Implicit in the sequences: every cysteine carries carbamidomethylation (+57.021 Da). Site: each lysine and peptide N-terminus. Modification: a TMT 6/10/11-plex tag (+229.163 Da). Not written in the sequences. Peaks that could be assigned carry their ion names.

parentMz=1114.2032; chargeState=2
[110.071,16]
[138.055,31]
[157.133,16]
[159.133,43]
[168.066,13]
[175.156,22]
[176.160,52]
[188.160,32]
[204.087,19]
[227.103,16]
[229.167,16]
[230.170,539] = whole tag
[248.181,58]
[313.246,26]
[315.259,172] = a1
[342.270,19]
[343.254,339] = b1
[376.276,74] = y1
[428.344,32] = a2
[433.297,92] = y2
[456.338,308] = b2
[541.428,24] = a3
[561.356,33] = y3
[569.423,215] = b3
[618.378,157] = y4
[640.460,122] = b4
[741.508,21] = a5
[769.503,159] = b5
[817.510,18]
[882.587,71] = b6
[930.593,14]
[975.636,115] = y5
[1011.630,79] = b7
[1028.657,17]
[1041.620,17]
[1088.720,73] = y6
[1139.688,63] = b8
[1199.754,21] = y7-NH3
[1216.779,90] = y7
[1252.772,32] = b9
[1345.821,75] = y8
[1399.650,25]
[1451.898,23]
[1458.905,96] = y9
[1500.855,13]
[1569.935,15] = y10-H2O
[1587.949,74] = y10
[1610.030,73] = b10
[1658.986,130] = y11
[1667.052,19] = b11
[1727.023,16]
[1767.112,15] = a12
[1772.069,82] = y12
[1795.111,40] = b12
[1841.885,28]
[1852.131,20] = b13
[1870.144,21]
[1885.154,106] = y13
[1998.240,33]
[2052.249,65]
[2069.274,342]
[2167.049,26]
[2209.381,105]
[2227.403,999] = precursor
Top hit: ILLAELEQLKGQGK, 99%
PTMs: only the fixed ones
Error: -0.1 ppm
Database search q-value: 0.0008
Species: Homo sapiens
Order not shown by the fragments: none

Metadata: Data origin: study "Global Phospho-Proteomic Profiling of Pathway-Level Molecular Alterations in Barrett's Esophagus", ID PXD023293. The sample is from Homo sapiens. Experimental condition: material: esophageal biopsy; multiplexed: Barrett's esophagus, paired adjacent normal and non-Barrett's control biopsies. The proteins had been digested by trypsin. The instrument in this experiment was Q Exactive HF-X. Fragment peaks have been charge-reduced to 1+ wherever their charge could be determined.